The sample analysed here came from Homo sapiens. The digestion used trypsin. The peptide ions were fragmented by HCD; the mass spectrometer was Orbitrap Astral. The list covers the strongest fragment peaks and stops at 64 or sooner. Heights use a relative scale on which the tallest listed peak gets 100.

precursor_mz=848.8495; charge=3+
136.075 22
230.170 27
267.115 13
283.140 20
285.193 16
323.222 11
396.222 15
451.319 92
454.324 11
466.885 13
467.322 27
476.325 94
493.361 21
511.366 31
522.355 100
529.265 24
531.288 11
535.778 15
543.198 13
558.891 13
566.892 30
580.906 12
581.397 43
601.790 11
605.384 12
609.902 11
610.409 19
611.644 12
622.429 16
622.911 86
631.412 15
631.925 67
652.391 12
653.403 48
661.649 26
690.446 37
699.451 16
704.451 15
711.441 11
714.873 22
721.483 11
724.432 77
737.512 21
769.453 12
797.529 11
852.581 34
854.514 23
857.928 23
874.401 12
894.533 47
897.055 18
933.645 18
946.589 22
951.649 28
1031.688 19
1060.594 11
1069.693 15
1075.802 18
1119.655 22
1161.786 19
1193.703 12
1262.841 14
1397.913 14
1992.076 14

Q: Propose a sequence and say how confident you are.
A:
1. (tmtpro)-K(tmtpro)LTPITYPQGLAMAK(tmtpro) (confidence 0.99)

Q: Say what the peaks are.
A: Y immonium = 136.075, internal-PQG = 283.140, internal-PQGL = 396.222, y1 = 451.319, b3-H2O++ = 467.322, b3++ = 476.325, y2 = 522.355, b5++ = 581.397, b6-H2O++ = 622.911, b6++ = 631.925, y3 = 653.403, b7-H2O++ = 704.451, y4 = 724.432, b1 = 737.512, b10++ = 854.514, y6 = 894.533, b3-H2O = 933.645, b12++ = 946.589, b3 = 951.649, b4-NH3 = 1031.688, y8 = 1119.655, b5 = 1161.786, b6 = 1262.841

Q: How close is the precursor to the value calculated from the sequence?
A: Error in ppm: -2.5 (calculated m/z 848.8516).

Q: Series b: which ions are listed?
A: b1, b3, b5, b6, b10 and b12.

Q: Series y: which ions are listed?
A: y1, y2, y3, y4, y6 and y8.